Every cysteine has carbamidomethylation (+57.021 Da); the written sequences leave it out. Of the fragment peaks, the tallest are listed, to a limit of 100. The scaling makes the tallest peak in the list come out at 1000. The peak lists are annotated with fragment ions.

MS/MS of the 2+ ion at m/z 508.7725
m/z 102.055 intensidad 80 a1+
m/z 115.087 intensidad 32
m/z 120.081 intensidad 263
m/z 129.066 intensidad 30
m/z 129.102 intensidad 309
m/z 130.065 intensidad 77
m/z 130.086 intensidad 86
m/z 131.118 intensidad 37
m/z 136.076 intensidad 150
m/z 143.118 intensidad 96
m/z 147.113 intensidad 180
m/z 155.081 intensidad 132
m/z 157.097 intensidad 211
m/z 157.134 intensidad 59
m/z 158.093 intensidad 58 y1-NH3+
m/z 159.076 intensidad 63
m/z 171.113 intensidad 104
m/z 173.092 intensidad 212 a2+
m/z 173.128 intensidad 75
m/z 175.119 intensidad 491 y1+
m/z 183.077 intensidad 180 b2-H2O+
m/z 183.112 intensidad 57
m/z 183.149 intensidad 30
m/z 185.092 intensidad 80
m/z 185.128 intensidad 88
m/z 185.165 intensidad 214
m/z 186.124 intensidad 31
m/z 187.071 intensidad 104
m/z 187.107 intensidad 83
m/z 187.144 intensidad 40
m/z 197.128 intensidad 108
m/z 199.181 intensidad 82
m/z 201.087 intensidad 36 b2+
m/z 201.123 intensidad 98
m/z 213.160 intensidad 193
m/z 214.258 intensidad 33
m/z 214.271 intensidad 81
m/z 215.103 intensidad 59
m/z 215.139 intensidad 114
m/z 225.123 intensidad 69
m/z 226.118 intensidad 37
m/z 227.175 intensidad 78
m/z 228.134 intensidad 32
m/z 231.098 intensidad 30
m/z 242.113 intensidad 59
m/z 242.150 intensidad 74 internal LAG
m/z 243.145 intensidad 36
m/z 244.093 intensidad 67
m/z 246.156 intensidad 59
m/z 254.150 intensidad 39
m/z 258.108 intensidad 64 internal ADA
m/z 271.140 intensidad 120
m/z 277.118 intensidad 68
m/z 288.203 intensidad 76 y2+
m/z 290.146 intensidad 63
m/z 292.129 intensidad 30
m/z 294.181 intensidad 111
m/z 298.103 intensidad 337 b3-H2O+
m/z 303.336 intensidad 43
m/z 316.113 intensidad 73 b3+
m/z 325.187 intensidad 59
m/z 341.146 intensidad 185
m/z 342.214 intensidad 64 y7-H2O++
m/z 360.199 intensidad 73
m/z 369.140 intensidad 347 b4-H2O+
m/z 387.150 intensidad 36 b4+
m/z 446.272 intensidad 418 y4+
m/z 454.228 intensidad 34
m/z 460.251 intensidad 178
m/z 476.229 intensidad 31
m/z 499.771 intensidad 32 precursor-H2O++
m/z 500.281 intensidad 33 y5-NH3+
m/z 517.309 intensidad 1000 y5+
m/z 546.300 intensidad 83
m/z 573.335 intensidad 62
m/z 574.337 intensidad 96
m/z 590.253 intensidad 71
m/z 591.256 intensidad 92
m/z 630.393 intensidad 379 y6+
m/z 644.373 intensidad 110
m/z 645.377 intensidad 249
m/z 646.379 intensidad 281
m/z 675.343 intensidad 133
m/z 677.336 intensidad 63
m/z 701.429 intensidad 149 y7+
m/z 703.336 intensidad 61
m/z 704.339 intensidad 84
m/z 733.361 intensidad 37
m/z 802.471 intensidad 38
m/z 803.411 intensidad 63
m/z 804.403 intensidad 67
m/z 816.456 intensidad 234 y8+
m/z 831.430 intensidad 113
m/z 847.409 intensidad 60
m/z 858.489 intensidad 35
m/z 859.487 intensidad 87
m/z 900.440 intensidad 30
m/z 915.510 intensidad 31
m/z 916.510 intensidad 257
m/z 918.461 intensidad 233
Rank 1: EADALAGTIR
Chance of being right: 0.99
Modifications: none | Formula: C42H73N13O16 | Explained intensity: 37% | Bond coverage: 7 of 9 | Measured neutral mass: 1015.530 Da

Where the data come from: Protease for the digest: trypsin. Instrument | Q Exactive HF.